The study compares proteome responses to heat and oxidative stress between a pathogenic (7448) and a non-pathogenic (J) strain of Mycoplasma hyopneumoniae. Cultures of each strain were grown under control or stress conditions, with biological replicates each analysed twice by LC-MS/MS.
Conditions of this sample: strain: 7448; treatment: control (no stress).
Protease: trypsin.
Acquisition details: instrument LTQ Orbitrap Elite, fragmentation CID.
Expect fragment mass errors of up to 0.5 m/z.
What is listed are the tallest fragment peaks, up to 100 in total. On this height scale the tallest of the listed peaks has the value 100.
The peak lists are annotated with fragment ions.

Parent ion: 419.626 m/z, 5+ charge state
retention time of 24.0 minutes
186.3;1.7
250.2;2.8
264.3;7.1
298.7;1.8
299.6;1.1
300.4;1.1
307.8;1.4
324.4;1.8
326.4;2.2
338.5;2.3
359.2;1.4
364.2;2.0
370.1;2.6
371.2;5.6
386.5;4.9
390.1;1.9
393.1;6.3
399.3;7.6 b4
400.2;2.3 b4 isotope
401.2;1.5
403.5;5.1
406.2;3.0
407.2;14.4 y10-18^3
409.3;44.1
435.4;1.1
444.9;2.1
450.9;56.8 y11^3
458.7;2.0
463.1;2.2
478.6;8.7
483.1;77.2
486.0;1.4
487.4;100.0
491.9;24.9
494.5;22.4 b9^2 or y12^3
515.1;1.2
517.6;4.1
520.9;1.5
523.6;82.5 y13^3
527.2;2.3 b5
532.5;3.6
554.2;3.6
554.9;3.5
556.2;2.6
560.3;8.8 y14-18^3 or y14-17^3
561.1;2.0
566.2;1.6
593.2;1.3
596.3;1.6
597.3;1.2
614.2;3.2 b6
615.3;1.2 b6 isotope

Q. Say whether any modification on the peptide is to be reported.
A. No, nothing to report.

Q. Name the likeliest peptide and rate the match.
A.
- MPAVQSMIEHTLNKKPNR - high

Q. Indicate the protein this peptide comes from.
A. Chaperone protein DnaK (dnaK, Q4AAR4, Mesomycoplasma hyopneumoniae), residues 318 to 335.

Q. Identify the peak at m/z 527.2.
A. m/z: 527.2 | Ion: b5 | Description: the first 5 residues (MPAVQ), charge 1+

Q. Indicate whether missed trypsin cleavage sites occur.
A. The enzyme failed to cut after K14, giving a count of 1.